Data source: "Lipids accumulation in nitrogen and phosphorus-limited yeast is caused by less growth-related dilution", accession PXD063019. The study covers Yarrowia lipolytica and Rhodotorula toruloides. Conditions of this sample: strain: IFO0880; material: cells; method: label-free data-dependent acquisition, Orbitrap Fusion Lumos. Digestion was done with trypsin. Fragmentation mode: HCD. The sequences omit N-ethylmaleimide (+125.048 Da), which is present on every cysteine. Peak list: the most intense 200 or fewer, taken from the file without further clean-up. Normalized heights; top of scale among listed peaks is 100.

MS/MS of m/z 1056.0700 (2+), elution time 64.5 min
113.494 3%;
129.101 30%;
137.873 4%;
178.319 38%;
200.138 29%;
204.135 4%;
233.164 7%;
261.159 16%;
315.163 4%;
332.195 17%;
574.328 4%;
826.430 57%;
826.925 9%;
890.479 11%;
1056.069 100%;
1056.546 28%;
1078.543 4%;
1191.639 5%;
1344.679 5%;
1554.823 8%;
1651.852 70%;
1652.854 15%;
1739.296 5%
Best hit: FLAKPPIGEEVQVEIEQGK, 90%
Explained intensity: 82%
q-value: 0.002
Measured neutral mass: 2110.125 Da
Termini: one end was not made by the enzyme
Identified fragments: 129.101 is y1-H2O, 200.138 is int(AK), 204.135 is y2, 233.164 is a2, 261.159 is b2, 315.163 is y3-NH3, 332.195 is b3, 574.328 is y5, 826.430 is y15²⁺, 826.925 is y15²⁺ isotope, 890.479 is b16²⁺, 1056.069 is precursor²⁺, 1344.679 is y12, 1554.823 is y14, 1651.852 is y15, 1652.854 is y15 isotope